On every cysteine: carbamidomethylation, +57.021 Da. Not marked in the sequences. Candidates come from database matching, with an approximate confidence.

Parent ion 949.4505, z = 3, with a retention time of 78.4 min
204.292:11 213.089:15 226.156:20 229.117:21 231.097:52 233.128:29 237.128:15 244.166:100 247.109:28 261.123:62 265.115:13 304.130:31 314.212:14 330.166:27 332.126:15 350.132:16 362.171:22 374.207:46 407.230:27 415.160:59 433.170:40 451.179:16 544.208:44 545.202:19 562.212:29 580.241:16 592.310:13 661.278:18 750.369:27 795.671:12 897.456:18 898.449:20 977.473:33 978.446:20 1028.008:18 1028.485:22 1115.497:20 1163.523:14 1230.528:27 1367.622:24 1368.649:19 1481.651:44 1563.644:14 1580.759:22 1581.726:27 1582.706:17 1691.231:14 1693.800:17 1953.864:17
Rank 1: EGYTEVITPYIVNHDSMFGTGQYPK (99%)
PTMs: none; Error: +1.0 ppm; Bond coverage: 14 of 24; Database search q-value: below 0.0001; Source protein: Serine--tRNA ligase (serS, Q04M63); Residues: 188-212; Organism: Streptococcus pneumoniae; Residues whose order the peaks leave open: E1-Y3, E5-T8, P9-Y10, I11-V12, G19-T20, G21-Q22, P24-K25
Peak labels: 244.17: y(2)+, 374.21: internal-PYI, 1481.65: y(13)+, 433.17: b(4)-H2O+, 977.47: y(17)++, 562.21: b(5)-H2O+, 407.23: y(3)+, 330.17: internal-TEV, 1230.53: y(11)+, 750.37: y(7)+, 1367.62: y(12)+, 362.17: internal-TPY, 1028.49: y(9)+, 1115.50: y(10)+, 226.16: y(2)-H2O+, 661.28: b(6)-H2O+, 897.46: y(8)+, 1693.80: y(15)+, 350.13: b(3)+, 451.18: b(4)+, 332.13: b(3)-H2O+, 592.31: y(5)+

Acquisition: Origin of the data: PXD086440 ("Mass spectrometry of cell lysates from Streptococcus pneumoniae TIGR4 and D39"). The study's record names Streptococcus pneumoniae TIGR4 and Streptococcus pneumoniae D39. The sample: strain: D39; genotype: wild type; material: cell lysate; extract: size-exclusion fractions 4-5, >10 kDa, SDS-PAGE band. The sample was digested using trypsin. Tandem mass spectra were obtained on Q Exactive HF.